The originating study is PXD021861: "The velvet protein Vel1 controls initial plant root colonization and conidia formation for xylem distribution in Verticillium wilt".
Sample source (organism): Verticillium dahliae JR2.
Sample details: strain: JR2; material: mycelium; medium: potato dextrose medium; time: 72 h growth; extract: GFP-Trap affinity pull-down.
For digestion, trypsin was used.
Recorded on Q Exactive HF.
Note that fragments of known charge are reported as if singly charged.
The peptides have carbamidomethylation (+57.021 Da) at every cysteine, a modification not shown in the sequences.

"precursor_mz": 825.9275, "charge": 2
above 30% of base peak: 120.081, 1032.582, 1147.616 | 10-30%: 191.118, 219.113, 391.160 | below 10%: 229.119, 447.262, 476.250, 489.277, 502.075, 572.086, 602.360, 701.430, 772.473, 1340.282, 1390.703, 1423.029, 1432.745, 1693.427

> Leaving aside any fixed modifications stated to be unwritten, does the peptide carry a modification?
No, none.

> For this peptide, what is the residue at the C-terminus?
Residue: arginine (R).

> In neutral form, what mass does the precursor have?
The value is 1649.840 Da, the product of (m/z − 1.00728) and 2.

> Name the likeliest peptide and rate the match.
FAGDIDPYAVLSLNR (prob. 99%)

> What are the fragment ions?
120.081 imm(F)
191.118 a2+
219.113 b2+
229.119 internal DI
391.160 b4+
447.262 internal YAVL
489.277 y4+
602.360 y5+
701.430 y6+
772.473 y7+
1032.582 y9+
1147.616 y10+
1432.745 y13+